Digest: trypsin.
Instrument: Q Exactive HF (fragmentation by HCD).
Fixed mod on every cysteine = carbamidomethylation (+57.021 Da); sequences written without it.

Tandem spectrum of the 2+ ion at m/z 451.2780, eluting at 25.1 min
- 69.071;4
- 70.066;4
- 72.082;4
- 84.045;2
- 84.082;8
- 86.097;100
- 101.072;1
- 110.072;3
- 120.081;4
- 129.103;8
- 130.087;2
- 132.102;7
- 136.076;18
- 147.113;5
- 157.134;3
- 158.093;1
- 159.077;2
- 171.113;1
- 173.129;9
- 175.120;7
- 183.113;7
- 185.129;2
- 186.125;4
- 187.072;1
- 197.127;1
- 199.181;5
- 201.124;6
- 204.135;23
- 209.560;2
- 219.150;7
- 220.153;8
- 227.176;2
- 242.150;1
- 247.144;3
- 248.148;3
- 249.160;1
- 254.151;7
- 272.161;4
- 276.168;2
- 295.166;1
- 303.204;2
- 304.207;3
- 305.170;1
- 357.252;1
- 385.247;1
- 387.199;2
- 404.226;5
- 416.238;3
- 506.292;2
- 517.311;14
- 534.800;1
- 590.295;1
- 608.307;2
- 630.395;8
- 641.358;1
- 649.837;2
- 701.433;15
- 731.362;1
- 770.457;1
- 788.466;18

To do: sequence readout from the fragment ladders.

From precursor m/z 451.2780 and charge 2+, the neutral mass comes to 900.541 Da.

y series, C-terminal residue first, counted from water plus a proton (19.018):
y1 175.120: +156.102 = R
y2 276.168: +101.048 = T
y3 404.226: +128.058 = Q
y4 517.311: +113.085 = L/I
y5 630.395: +113.084 = L/I
y6 701.433: +71.038 = A
y7 788.466: +87.033 = S
Beyond the last y ion, up to the whole peptide (MH+): 113.08 = L/I

b series, N-terminal residue first, counted from a proton (1.007):
b2 201.124: +200.117 = a gap consistent with L/I + S, or T + V
b3 272.161: +71.037 = A
b4 385.247: +113.086 = L/I

The peptide assignment is ISALLQTR, for which the calculated mass is 900.539 Da. The steps do not tell L from I, so the letters chosen there are not shown by the ladders.

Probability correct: 0.99
Explained peaks:
imm. Q-NH3	84.045
imm. L/I	86.097
imm. Q	101.072
AL-CO internal	157.134
y1-NH3	158.093
SA internal	159.077
a2	173.129
y1	175.120
b2-H2O	183.113
AL internal	185.129
LL-CO internal	199.181
b2	201.124
LL internal	227.176
LQ internal	242.150
b3-H2O	254.151
b3	272.161
y2	276.168
a4	357.252
b4	385.247
y3-NH3	387.199
y3	404.226
y4	517.311
y5	630.395
y6	701.433
y7-H2O	770.457
y7	788.466